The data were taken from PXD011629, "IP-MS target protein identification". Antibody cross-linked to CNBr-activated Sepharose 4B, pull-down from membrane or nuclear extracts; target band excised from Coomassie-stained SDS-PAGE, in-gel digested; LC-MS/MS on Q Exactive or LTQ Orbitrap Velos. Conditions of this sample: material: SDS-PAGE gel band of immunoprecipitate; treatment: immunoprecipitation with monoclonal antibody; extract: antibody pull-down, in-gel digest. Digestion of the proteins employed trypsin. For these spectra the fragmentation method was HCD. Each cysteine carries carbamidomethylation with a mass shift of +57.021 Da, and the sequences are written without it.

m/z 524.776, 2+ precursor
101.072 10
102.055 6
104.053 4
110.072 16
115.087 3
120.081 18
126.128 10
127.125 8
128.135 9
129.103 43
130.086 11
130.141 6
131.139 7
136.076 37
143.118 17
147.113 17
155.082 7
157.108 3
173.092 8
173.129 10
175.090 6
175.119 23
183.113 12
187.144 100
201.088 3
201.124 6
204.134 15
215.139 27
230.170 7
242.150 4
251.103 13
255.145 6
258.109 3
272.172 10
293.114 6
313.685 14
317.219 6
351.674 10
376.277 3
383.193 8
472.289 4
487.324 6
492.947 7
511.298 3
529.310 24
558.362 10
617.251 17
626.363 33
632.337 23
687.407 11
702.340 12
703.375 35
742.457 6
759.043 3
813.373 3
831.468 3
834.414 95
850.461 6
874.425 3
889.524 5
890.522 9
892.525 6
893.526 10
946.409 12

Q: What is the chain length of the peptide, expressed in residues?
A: A total of 9 residues.

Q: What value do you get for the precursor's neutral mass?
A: 1047.537 Da, calculated as (m/z − 1.00728) × 2.

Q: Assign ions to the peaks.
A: 101.072: imm. Q, 102.055: imm. E, 104.053: imm. M, 157.108: y1-18, 175.119: y1, 187.144: a2, 215.139: b2, 632.337: y5, 703.375: y6, 834.414: y7

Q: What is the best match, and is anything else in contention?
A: TIMASIQER - 98%

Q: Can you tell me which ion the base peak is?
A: The m/z 187.144 peak is a2, meaning the first 2 residues (TI), charge 1+, minus CO.

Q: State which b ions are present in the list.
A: b2.

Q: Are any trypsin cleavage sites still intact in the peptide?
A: It has none.

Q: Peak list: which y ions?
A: y1, y5, y6 and y7.